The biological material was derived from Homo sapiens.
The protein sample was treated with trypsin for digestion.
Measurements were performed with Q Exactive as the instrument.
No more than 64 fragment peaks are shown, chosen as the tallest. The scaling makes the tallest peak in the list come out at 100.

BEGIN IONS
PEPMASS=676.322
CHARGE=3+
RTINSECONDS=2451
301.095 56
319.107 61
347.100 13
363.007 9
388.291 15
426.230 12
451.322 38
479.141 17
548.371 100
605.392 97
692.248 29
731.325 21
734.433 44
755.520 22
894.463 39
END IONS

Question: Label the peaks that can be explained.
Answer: [(301.10, "b3-18"), (319.11, "b3"), (347.10, "internal C(cam)EG"), (451.32, "y1"), (479.14, "b4"), (548.37, "y2"), (605.39, "y3"), (692.25, "b6"), (734.43, "y4"), (894.46, "y5")]

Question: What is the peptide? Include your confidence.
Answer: C(cam)SAC(cam)NVWRVC(cam)EGPK(tmtpro), confident, 99%

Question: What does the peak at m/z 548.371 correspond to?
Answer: m/z 548.371 = y2; the last 2 residues (PK), charge 1+.

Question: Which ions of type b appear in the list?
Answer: b3, b4 and b6.

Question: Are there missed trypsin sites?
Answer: n = 1; after R8.